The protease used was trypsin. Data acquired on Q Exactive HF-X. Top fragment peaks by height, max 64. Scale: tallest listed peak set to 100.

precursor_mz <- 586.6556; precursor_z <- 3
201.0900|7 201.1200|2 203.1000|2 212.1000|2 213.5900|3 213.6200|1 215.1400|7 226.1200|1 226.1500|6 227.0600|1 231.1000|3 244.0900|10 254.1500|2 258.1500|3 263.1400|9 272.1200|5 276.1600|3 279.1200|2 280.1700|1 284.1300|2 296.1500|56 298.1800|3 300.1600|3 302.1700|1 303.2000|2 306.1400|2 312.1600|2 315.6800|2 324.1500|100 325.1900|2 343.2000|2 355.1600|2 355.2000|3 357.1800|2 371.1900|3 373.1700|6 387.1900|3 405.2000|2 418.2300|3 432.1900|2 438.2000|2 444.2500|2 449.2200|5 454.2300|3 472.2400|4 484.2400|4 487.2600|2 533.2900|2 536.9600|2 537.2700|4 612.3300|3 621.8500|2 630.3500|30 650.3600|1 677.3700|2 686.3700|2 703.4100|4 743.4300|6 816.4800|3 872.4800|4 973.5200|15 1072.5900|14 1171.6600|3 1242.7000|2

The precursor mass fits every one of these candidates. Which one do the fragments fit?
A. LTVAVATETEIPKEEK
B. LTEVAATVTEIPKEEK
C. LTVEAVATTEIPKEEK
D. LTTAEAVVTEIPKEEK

Result: D, LTTAEAVVTEIPKEEK.

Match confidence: 0.99
Annotated peaks:
203.1000 → y3(2+)
215.1400 → b2
258.1500 → y2-H2O
276.1600 → y2
298.1800 → b3-H2O
315.6800 → y5(2+)
355.2000 → int(PKE)
373.1700 → int(TAEA)
387.1900 → y3-H2O
405.2000 → y3
484.2400 → int(PKEE)
487.2600 → y8(2+)
533.2900 → y4
612.3300 → y5-H2O
621.8500 → y11(2+)
630.3500 → y5
677.3700 → y12-H2O(2+)
686.3700 → b7
743.4300 → y6
872.4800 → y7
973.5200 → y8
1072.5900 → y9
1171.6600 → y10
1242.7000 → y11